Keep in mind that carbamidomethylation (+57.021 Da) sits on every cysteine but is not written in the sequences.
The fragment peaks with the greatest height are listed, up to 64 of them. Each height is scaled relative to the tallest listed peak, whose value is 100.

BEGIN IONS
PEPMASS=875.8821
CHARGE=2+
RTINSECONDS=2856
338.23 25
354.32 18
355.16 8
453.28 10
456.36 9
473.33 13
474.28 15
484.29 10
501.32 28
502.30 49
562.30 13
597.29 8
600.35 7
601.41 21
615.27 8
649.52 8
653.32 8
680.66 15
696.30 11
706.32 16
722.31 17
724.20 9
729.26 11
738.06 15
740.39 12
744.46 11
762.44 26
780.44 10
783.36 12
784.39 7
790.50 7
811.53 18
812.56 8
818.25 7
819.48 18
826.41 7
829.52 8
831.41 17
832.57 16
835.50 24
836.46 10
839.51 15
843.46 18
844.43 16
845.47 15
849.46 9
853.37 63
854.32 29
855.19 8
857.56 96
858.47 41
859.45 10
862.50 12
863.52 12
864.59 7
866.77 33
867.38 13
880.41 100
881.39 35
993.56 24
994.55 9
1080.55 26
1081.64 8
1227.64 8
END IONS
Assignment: EFSCFSLPSGWDYR (99%)
Mods: only the fixed ones
Chemical formula: C80H107N19O24S
Precursor error: +2.2 ppm
Explained intensity: 39%
Cleavages seen: 10 of 13
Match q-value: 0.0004
Neutral mass: 1749.750 Da
Residues the ladder does not order: S3-C4, G10-W11, Y13-R14
Peak annotations: y2 = 338.23; y3 = 453.28; y5 = 696.30; y6 = 783.36; y7 = 880.41; y8 = 993.56; y9 = 1080.55; y10 = 1227.64; y12++ = 738.06; y13++ = 811.53; b5-H2O = 653.32; b6-H2O = 740.39; b7-H2O = 853.37; parent-H2O++ = 866.77; y6 isotope = 784.39; b7-H2O isotope = 854.32; y7 isotope = 881.39; y8 isotope = 994.55; y9 isotope = 1081.64

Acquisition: Sample conditions: run type: standard; material: synthetic tryptic peptide pool. Instrument: Orbitrap Fusion ETD, CID. Fragment m/z values are accurate only to about 0.5. Source: synthetic peptides.